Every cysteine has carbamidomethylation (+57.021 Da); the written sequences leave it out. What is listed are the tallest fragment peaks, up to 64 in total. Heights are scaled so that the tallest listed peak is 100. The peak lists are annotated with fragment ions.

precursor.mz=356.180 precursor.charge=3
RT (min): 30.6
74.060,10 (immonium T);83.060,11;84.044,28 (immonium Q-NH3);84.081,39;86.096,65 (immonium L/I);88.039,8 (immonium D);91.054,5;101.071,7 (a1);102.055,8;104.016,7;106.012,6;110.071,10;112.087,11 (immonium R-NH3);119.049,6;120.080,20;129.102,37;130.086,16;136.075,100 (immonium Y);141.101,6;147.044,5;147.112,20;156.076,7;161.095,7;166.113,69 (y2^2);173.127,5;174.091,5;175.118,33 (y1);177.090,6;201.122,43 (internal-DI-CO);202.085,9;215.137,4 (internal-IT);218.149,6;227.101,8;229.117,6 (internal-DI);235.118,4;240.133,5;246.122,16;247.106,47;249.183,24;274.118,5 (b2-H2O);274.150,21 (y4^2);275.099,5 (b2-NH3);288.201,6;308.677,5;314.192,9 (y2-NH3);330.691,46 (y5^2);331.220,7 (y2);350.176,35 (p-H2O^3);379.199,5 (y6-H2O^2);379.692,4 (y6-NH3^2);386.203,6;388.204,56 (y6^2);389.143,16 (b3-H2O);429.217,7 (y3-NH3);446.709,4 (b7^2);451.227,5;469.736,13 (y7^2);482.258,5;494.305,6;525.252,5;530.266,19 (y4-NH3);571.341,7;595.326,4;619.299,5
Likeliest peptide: QYDITDRR (99%)
PTMs: none
Molecular formula: C44H71N15O16
Calculated mass: 1065.5203 Da
Intensity explained: 62%
Backbone bonds with an ion: 6 of 7
Order taken from the database: T5-D6

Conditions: Sample organism: Mytilus edulis. Recorded for this sample: material: digestive gland mitochondria; extract: phosphoprotein enrichment; treatment: hypoxia-reoxygenation (10 min anoxia, 15 min reoxygenation). The enzyme used for digestion was trypsin. Spectra from Q Exactive.